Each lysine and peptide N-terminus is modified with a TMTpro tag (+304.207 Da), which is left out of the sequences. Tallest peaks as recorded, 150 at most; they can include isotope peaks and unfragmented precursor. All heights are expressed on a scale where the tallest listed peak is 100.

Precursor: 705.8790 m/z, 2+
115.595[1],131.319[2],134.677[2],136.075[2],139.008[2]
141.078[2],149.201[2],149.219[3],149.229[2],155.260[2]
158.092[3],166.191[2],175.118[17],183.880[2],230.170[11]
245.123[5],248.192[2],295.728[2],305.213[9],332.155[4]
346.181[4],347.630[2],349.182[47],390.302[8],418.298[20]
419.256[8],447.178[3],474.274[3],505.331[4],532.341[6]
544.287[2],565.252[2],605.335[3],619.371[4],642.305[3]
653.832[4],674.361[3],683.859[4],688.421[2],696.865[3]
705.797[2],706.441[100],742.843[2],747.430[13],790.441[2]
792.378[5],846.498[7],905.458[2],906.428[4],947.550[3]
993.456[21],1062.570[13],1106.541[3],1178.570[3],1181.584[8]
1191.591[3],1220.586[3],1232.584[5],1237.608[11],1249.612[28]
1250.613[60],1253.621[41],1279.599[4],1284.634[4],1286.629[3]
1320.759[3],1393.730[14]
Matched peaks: y1-17 158.092, y1 175.118, y2-17 245.123, whole tag 305.213, y3-17 332.155, y3 349.182, a1 390.302, b1 418.298, y4-17 447.178, b2 505.331, y5 565.252, b3 619.371, p-18^2 696.865, b4 747.430, y7 792.378, b5 846.498, y8 906.428, b6 947.550, y9 993.456, b7 1062.570
Putative IDs:
* ISNQVTDSSR - very strong
PTMs: only the fixed ones | Elemental formula: C51[13C]7H100N16[15N]2O22 | Calculated mass: 1409.7435 Da | Share of listed intensity explained: 34% | Backbone bonds with an ion: 8 of 9 | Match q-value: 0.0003 | Neutral mass: 1409.743 Da

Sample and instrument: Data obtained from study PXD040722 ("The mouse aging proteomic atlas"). This sample is of Mus musculus origin. Sample details: strain: C57BL/6J; genotype: wild type; mixed in run: ages 6, 15, 24 and 30 months. Protease used: trypsin. MS instrument: Orbitrap Fusion Lumos.